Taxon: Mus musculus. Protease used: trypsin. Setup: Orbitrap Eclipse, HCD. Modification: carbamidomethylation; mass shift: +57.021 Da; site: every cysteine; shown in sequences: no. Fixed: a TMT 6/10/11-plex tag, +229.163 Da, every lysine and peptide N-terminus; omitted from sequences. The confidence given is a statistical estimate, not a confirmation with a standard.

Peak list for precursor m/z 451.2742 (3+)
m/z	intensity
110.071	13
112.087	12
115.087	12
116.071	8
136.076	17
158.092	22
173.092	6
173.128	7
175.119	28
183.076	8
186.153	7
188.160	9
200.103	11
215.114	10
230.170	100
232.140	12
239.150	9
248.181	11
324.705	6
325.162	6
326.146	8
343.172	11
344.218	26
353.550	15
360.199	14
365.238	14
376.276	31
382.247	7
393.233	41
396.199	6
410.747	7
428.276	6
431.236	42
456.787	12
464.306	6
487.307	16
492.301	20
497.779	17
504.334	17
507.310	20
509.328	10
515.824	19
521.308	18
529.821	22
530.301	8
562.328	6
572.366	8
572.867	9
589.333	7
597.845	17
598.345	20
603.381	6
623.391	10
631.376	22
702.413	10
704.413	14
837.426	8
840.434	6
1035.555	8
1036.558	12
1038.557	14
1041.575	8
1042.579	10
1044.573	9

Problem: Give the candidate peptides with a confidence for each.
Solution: YVRAEQK
P(correct): 95%

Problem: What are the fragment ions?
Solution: 112.087 imm R-NH3, 136.076 imm Y, 230.170 whole tag, 324.705 b(3)²⁺, 365.238 a(1), 376.276 y(1), 393.233 b(1), 464.306 a(2), 487.307 y(2)-NH3, 492.301 b(2), 504.334 y(2), 631.376 b(3)-NH3, 702.413 b(4)-NH3, 704.413 y(4)

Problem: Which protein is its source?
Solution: Amyloid-beta precursor protein (App, P12023), residues 497 to 503.

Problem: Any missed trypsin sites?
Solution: 1, after R3.

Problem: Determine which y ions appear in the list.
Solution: y1, y2 and y4.

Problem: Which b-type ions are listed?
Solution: b1, b2 and b3.